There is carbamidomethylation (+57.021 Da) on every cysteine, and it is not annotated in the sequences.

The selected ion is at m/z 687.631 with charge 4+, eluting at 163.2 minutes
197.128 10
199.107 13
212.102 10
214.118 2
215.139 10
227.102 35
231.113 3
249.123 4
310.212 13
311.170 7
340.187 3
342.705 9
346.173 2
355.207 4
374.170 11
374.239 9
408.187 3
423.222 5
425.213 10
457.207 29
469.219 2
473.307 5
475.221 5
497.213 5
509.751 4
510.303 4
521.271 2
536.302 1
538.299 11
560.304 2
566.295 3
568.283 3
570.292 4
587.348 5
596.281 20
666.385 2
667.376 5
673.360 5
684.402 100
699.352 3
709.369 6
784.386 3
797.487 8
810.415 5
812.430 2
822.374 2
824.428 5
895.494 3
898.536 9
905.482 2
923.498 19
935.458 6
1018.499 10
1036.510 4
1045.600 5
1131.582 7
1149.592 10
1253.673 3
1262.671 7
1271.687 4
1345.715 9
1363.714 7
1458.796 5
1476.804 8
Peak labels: y3 at 374.239; y4 at 473.307; y5 at 587.348; y6 at 684.402; y6^2 at 342.705; y7 at 797.487; y8 at 898.536; y9 at 1045.600; y11 at 1271.687; b2 at 215.139; b7 at 824.428; b8 at 923.498; b10 at 1149.592; b11 at 1262.671; b12 at 1363.714; b13 at 1476.804; y6-NH3 at 667.376; b2-H2O at 197.128; b3-H2O at 310.212; b8-H2O at 905.482; b10-H2O at 1131.582; b10-H2O^2 at 566.295; b12-H2O at 1345.715; b12-H2O^2 at 673.360; b13-H2O at 1458.796; int. PE-CO at 199.107; int. PN at 212.102; int. NV at 214.118; int. PE at 227.102; int. FT-H2O at 231.113; int. FT at 249.123; int. PNV at 311.170; int. PEI at 340.187; int. PEF at 374.170; int. PNVN at 425.213; int. PEFT at 475.221; int. PDFH at 497.213; int. PNVNL at 538.299; int. PDFHV at 596.281
Suggested sequence: LTLPDFHVPEITIPEFTIPNVNLK (99%)
Modifications: none; Monoisotopic mass: 2746.4946 Da; Explained intensity: 79%; Bonds covered: 14 of 23; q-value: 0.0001; Order taken from the database: L1-T2, L3-H7, P9-E10, P14-E15, N22-K24

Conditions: Proteins were proteolysed with trypsin. The data come from Q Exactive Plus.